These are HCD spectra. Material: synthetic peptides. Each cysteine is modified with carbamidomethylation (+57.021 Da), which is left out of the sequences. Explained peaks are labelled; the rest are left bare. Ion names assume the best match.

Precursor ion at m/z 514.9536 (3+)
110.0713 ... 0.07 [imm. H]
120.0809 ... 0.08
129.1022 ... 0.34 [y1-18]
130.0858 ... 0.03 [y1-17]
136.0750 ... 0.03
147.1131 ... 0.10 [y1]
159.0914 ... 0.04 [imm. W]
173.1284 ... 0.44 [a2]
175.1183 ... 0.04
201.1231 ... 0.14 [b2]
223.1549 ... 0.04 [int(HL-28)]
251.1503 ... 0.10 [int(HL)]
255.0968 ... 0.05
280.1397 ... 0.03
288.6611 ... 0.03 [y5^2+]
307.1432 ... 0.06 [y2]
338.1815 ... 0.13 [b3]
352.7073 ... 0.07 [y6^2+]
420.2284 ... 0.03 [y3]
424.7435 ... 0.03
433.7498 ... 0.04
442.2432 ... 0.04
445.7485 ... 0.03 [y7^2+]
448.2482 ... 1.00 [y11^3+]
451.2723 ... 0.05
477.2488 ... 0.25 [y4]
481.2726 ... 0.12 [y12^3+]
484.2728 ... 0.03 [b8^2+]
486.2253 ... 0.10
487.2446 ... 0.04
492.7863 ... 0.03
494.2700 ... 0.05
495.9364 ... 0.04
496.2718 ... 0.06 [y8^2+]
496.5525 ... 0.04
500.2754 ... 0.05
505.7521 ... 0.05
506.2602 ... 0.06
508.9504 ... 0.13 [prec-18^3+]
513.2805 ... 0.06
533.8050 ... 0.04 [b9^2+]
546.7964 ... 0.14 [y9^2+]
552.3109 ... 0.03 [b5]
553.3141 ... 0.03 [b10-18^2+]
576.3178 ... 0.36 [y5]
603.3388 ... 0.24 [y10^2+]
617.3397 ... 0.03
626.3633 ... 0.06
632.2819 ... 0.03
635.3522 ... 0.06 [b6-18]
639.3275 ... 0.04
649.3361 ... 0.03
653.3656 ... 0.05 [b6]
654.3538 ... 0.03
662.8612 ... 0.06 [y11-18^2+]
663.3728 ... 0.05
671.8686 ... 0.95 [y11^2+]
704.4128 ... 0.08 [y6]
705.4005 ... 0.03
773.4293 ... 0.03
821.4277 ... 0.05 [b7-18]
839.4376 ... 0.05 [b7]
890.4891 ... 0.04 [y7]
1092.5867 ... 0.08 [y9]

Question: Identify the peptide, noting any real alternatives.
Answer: TVHLTTWKVGLCK
Certainty: very high, 99%